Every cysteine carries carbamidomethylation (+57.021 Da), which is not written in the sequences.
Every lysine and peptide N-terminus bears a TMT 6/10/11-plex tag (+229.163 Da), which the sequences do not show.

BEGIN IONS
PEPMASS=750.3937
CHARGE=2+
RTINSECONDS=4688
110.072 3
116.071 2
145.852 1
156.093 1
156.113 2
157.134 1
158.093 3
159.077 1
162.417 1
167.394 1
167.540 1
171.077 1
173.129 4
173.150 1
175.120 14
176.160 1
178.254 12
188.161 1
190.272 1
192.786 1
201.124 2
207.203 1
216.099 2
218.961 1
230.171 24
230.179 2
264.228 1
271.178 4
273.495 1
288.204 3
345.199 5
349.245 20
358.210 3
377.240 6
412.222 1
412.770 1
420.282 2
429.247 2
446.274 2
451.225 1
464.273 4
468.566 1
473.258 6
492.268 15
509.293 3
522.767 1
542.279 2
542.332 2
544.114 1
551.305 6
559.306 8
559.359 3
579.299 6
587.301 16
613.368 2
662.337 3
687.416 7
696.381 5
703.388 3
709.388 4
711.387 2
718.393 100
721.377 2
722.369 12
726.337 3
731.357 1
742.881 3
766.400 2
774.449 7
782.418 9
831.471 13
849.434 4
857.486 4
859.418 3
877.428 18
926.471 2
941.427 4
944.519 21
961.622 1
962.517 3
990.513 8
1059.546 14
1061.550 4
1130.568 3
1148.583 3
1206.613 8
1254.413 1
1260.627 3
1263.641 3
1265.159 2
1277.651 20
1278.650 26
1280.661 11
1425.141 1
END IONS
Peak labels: 175.12 = y1 +R, 288.20 = y2 +I, 446.27 = y4 +AS, 559.36 = y5 +I, 687.42 = y6 +Q, 774.45 = y7 +S, 377.24 = b1 +F, 492.27 = b2 +D, 579.30 = b3 +S, 726.34 = b4 +M[+15.9949], 941.43 = b6 +SQ, 158.09 = y1-17, 271.18 = y2-17, 358.21 = y3-17, 429.25 = y4-17, 542.33 = y5-17, 857.49 = y8-64, 944.52 = y9-64, 990.51 = y9-18, 1059.55 = y10-64, 662.34 = b4-64, 877.43 = b6-64, 1061.55 = b8-64, 1148.58 = b9-64, 349.25 = a1, 464.27 = a2, 551.31 = a3, 718.39 = precursor-64^2+, 230.17 = cleaved tag
Shortlist:
* FDSM[+15.9949]SQIASIR [99%]
Mods: oxidation on M4
Molecular formula: C61[13C]4H107N16[15N]O21S
Calculated monoisotopic mass: 1498.7653 Da
Mass error: +5.0 ppm
Share of listed intensity explained: 56%
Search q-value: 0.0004
Precursor neutral mass: 1498.773 Da
Residues the ladder does not order: A8-S9

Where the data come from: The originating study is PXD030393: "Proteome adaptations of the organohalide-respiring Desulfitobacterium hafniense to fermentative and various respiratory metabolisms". This sample is of Desulfitobacterium hafniense DCB-2 origin. Peptides were produced with trypsin as the protease. Fragmentation was carried out by HCD, with Orbitrap Fusion Lumos as the instrument.